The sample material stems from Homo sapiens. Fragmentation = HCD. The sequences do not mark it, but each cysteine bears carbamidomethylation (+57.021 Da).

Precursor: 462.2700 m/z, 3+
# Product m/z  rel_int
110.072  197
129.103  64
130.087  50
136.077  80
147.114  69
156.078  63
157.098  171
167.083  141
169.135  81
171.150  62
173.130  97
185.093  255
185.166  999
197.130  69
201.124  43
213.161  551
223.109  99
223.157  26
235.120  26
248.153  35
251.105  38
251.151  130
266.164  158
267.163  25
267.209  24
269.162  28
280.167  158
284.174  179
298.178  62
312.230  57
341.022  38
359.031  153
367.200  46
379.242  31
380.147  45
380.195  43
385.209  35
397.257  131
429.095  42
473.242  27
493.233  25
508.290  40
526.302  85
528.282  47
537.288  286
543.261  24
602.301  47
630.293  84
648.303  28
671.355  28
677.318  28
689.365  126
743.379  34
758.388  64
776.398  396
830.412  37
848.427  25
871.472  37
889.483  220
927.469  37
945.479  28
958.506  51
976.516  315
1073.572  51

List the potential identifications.
LVVPSISYELHK
Conf.: near certain

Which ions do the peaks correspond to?
y1 = 147.114, y2 = 284.174, y3 = 397.257, y4 = 526.302, y5 = 689.365, y6 = 776.398, y7 = 889.483, y8 = 976.516, y9 = 1073.572, y9²⁺ = 537.288, b2 = 213.161, b3 = 312.230, y1-H2O = 129.103, y1-NH3 = 130.087, y2-H2O = 266.164, y4-H2O = 508.290, y5-H2O = 671.355, y6-H2O = 758.388, y7-H2O = 871.472, y8-H2O = 958.506, y9-H2O²⁺ = 528.282, a2 = 185.166, int. PS-CO = 157.098, int. PS-H2O = 167.083, int. VP-CO = 169.135, int. SI-CO = 173.130, int. PS = 185.093, int. VP = 197.130, int. SI = 201.124, int. SY-CO = 223.109, int. LH-CO = 223.157, int. SY = 251.105, int. LH = 251.151, int. PSI-H2O = 280.167, int. PSI = 298.178, int. SYE = 380.147, int. ELH = 380.195, int. PSIS = 385.209, int. ISYE = 493.233, int. YELH = 543.261, int. PSISYE = 677.318, H immonium = 110.072, Y immonium = 136.077